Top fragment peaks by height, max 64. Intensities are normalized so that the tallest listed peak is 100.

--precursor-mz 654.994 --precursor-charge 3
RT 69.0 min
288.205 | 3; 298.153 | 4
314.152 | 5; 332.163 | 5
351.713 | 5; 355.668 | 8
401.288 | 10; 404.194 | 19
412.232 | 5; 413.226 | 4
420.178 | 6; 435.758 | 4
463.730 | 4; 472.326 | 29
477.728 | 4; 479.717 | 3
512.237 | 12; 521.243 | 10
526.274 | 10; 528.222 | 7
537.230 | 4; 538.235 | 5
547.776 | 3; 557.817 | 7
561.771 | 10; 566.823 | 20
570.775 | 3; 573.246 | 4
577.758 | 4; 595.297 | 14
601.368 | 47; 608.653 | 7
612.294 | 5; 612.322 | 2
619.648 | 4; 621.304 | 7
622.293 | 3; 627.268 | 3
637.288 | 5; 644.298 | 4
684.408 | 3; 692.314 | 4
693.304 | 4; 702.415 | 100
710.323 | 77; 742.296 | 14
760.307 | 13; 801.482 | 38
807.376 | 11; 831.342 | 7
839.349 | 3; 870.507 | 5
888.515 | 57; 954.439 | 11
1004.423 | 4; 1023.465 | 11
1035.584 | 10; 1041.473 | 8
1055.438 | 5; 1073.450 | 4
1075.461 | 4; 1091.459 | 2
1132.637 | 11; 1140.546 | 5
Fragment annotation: no ion series assigned
Proposed sequence: no peptide assigned

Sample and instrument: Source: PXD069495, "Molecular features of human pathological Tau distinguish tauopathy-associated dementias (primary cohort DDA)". Taxon: Homo sapiens. Sample details: material: cerebral cortex; clinical group: chronic traumatic encephalopathy; extract: sarkosyl-insoluble fraction. Peptides were generated by digestion with trypsin. Measured on timsTOF Pro.